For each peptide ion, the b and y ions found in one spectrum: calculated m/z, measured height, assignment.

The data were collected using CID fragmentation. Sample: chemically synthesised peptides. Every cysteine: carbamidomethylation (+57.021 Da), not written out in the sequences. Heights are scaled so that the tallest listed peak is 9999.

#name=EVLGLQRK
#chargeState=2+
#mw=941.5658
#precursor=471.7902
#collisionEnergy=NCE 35
# mass|abundance|annotation
147.113|139|y1
229.118|2125|b2
272.682|242|y4(2+)
301.193|1295|y5(2+)
303.214|786|y2
342.202|325|b3
357.735|9999|y6(2+)
398.737|96|b7(2+)
399.224|328|b4
407.269|2593|y7(2+)
431.272|2344|y3
512.308|232|b5
544.357|1215|y4
601.378|6591|y5
640.366|33|b6
714.462|4921|y6
796.468|1016|b7
813.531|22|y7

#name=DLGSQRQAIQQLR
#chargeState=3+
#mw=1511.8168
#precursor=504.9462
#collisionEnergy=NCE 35
# mass|abundance|annotation
175.119|495|y1
208.634|30|y3(2+)
229.118|1487|b2
272.664|287|y4(2+)
286.140|233|b3
288.203|451|y2
329.169|419|b6(2+)
329.206|419|y5(2+)
373.172|340|b4
393.199|356|b7(2+)
416.262|721|y3
428.717|2729|b8(2+)
428.754|2729|y7(2+)
485.259|3193|b9(2+)
501.230|2|b5
544.320|2861|y4
549.289|950|b10(2+)
570.833|1446|y9(2+)
613.318|345|b11(2+)
614.349|1036|y10(2+)
642.860|9999|y11(2+)
657.331|929|b6
657.404|929|y5
669.860|280|b12(2+)
699.402|152|y12(2+)
728.441|322|y6
785.390|67|b7
856.427|420|b8
856.500|420|y7
969.511|121|b9
1097.570|11|b10

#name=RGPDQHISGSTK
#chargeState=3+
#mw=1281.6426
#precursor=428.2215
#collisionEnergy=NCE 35
# mass|abundance|annotation
147.113|702|y1
156.095|40|b3(2+)
168.100|71|y3(2+)
213.608|225|b4(2+)
214.130|359|b2
248.160|719|y2
277.638|404|b5(2+)
296.669|397|y6(2+)
311.183|704|b3
335.193|1582|y3
346.167|9999|b6(2+)
365.198|6557|y7(2+)
392.214|1360|y4
402.709|5903|b7(2+)
446.225|2085|b8(2+)
474.736|776|b9(2+)
479.246|9955|y5
486.741|1231|y9(2+)
518.252|880|b10(2+)
535.267|338|y10(2+)
554.268|5312|b5
563.778|1225|y11(2+)
568.776|1267|b11(2+)
592.330|5864|y6
691.327|2705|b6
729.389|1307|y7
804.411|169|b7
857.448|31|y8
972.474|76|y9
1035.497|80|b10

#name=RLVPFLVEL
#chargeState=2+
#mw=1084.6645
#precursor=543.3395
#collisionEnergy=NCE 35
# mass|abundance|annotation
233.660|10|b4(2+)
261.145|1981|y2
270.192|52|b2
307.195|7|b5(2+)
360.213|731|y3
363.737|276|b6(2+)
369.261|2486|b3
413.271|4323|b7(2+)
466.314|52|b4
473.297|197|y4
477.792|9999|b8(2+)
613.382|307|b5
620.365|21|y5
717.418|1961|y6
726.466|2414|b6
816.487|39|y7
825.535|7065|b7
929.571|3|y8
954.577|1664|b8

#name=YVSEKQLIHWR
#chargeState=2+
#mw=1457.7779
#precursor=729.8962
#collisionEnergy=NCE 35
# mass|abundance|annotation
263.139|981|b2
304.158|143|b5(2+)
350.171|767|b3
361.198|3921|y2
368.187|111|b6(2+)
424.729|149|b7(2+)
479.214|760|b4
481.271|230|b8(2+)
490.793|2049|y7(2+)
498.257|9999|y3
555.314|1147|y8(2+)
598.830|9418|y9(2+)
607.309|1216|b5
611.341|5146|y4
648.365|1499|y10(2+)
724.425|6015|y5
735.367|202|b6
848.451|2140|b7
852.484|8334|y6
961.535|3498|b8
980.579|4377|y7
1098.594|3420|b9
1109.621|846|y8
1196.653|3139|y9
1284.674|1747|b10
1295.722|28|y10

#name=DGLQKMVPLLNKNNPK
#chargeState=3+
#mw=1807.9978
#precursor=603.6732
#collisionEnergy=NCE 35
# mass|abundance|annotation
173.056|65|b2
244.166|1066|y2
286.140|868|b3
300.677|418|y5(2+)
337.171|231|b6(2+)
357.698|1037|y6(2+)
358.208|858|y3
414.198|2184|b4
414.240|2184|y7(2+)
435.231|1449|b8(2+)
472.251|2691|y4
519.309|9999|y9(2+)
542.293|1465|b5
548.315|1580|b10(2+)
568.843|3430|y10(2+)
634.363|3307|y11(2+)
669.384|853|b12(2+)
673.334|1914|b6
698.411|6339|y12(2+)
714.389|7492|y6
726.406|1391|b13(2+)
762.440|3234|y13(2+)
772.402|5110|b7
783.427|3176|b14(2+)
818.982|660|y14(2+)
827.473|3864|y7
831.953|892|b15(2+)
847.493|412|y15(2+)
869.455|365|b8
940.557|924|y8
982.539|2325|b9
1037.610|2857|y9
1095.623|555|b10
1136.679|103|y10
1209.666|97|b11
1267.719|98|y11